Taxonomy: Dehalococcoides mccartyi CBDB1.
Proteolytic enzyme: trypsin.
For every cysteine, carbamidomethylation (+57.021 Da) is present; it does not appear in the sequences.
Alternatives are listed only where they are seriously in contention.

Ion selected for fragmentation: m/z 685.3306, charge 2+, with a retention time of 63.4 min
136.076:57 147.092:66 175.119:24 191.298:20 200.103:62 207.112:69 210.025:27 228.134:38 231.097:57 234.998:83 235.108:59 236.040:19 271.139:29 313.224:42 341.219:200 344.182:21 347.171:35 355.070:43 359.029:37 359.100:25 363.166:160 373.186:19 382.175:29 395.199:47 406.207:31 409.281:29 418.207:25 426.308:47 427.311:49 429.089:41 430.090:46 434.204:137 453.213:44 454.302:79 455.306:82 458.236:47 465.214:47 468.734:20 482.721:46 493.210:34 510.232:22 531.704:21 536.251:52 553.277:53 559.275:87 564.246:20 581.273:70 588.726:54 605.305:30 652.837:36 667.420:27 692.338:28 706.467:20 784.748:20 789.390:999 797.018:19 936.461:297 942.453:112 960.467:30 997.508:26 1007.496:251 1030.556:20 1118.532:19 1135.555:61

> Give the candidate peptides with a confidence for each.
YAQAFPSFGPER (high, 99%)

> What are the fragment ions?
| m/z | ion |
|---|---|
| 136.08 | imm Y |
| 175.12 | y1 |
| 200.10 | int(AQ) |
| 207.11 | a2 |
| 235.11 | b2 |
| 271.14 | int(AQA) |
| 347.17 | int(QAF) |
| 363.17 | b3 |
| 395.20 | y7²⁺ |
| 406.21 | a4 |
| 418.21 | int(AQAF) |
| 434.20 | b4 |
| 458.24 | y4 |
| 468.73 | y8²⁺ |
| 553.28 | a5 |
| 559.28 | y10-H2O²⁺ |
| 564.25 | b5-NH3 |
| 581.27 | b5 |
| 605.31 | y5 |
| 692.34 | y6 |
| 789.39 | y7 |
| 936.46 | y8 |
| 1007.50 | y9 |
| 1118.53 | y10-NH3 |
| 1135.56 | y10 |